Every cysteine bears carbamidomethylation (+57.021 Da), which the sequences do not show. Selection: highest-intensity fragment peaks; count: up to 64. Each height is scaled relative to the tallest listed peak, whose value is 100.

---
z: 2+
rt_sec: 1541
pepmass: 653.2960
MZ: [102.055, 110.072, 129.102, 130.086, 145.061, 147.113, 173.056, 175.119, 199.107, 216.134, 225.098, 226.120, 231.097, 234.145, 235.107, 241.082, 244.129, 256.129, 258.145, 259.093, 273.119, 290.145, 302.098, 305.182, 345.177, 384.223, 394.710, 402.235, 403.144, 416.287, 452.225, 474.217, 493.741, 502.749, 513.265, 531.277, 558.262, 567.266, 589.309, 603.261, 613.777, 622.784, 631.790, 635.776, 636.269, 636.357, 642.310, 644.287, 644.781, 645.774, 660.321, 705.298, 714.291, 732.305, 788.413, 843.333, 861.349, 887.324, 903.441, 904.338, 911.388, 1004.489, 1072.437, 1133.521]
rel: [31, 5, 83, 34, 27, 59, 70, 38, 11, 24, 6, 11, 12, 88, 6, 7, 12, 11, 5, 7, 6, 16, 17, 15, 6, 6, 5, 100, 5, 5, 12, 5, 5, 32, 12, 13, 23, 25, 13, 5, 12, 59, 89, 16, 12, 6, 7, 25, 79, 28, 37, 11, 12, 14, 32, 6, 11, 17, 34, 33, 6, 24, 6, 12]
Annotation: 102.055 Imm-E, 129.102 y1-H2O, 130.086 y1-NH3, 145.061 a1, 147.113 y1, 173.056 b1, 216.134 y2-H2O, 231.097 internal-ET, 234.145 y2, 241.082 internal-EE-H2O, 244.129 internal-DK, 256.129 internal-PAS, 258.145 internal-KE, 259.093 internal-EE, 302.098 b2, 305.182 y3, 345.177 internal-TDK, 384.223 y4-H2O, 394.710 y7++, 402.235 y4, 403.144 b3, 452.225 y8++, 474.217 internal-ETDK, 493.741 y9-H2O++, 502.749 y9++, 513.265 y5-H2O, 531.277 y5, 558.262 y10-H2O++, 567.266 y10++, 642.310 y6-H2O, 644.287 p-H2O++, 644.781 p-NH3++, 660.321 y6, 788.413 y7, 887.324 b7-NH3, 903.441 y8, 1004.489 y9, 1072.437 b9, 1133.521 y10
Leading candidate: [Carbamyl]-EETDKEEPASK
Conf.: near certain
Mods: carbamylation on the N-terminus | Molecular formula: C52H84N14O25 | Protein: Lupus La protein (SSB, P05455) | Residues: 387-397 | Organism: Homo sapiens | Precursor neutral mass: 1304.577 Da

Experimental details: Sample source (organism): Homo sapiens. The sample: material: cell line; strain: KURAMOCHI. The protease here was trypsin. Fragmentation: HCD.